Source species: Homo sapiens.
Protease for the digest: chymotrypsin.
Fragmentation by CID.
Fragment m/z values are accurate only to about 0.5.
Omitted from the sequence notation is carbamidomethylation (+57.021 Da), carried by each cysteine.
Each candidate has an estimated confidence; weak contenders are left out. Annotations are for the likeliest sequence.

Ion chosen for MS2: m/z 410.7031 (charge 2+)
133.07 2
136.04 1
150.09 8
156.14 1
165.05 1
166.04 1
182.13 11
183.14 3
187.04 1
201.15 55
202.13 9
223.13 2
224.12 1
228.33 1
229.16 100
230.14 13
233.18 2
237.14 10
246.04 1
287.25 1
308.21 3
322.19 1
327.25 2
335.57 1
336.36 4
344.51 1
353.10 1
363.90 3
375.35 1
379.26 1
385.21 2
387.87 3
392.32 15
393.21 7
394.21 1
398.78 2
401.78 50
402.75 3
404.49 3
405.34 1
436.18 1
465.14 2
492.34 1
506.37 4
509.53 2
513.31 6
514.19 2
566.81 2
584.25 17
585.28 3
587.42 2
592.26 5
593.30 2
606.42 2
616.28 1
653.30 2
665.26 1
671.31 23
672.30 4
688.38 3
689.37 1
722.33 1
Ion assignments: 229.16 -> b2 | 201.15 -> a2 | 401.78 -> p-18(2+) | 671.31 -> b7 | 584.25 -> b6 | 237.14 -> y2 | 150.09 -> y1 | 513.31 -> b5 | 592.26 -> y6 | 672.30 -> b7 M+1 | 585.28 -> b6 M+1 | 308.21 -> y3 | 688.38 -> y7-17 | 514.19 -> b5 M+1 | 593.30 -> y6 M+1 | 689.37 -> y7-17 M+1
Likeliest peptide: DLRGAASM
Match probability: 99%
Modified residues: none
Elemental formula: C32H57N11O12S
Bond coverage: 4 of 7
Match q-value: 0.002
Protein: Complement receptor type 1 (CR1, P17927)
Precursor neutral mass: 819.392 Da